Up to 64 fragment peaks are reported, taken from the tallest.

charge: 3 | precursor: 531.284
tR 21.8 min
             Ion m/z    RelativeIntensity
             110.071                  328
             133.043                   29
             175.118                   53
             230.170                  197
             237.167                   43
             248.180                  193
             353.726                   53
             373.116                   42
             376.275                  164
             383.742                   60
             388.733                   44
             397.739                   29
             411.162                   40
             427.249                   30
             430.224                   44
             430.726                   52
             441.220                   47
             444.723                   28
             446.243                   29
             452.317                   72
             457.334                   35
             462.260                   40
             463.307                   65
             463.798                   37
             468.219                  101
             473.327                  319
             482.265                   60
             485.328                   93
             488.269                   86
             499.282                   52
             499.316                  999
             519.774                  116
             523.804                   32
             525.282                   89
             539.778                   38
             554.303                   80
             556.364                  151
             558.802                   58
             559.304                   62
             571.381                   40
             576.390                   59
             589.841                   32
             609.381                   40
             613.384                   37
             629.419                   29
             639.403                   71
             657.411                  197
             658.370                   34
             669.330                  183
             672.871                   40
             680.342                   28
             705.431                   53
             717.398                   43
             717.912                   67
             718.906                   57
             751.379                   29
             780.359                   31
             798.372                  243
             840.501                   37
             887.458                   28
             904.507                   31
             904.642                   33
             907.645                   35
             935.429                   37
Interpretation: (tmt)-VGVATHEDIHRE
Estimated confidence: 99%
Modified residues: a TMT 6/10/11-plex tag on the N-terminus; Elemental formula: C65[13C]4H111N20[15N]O22; Calculated mass: 1590.8317 Da; Share of listed intensity explained: 38%; Bonds covered: 7 of 11; Precursor neutral mass: 1590.830 Da
Fragment ions:
imm. H: 110.071
y6: 798.372
cleaved tag: 230.170
b5: 657.411
y5: 669.330
b4: 556.364
b8 2+: 519.774
y7 2+: 468.219
b3: 485.328
p-H2O 3+: 525.282
y4: 554.303
b5-H2O: 639.403
y3: 441.220
b6-H2O 2+: 388.733
b7 2+: 462.260
y7: 935.429
a3: 457.334
y6-H2O: 780.359
a5: 629.419
b6 2+: 397.739

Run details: The sample originates from Felis catus. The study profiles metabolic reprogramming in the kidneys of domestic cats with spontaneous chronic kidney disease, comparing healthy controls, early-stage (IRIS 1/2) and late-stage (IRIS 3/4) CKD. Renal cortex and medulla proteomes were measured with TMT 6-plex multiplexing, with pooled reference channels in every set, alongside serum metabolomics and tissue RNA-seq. Proteins were cut into peptides with trypsin. Source instrument: Orbitrap Fusion Lumos.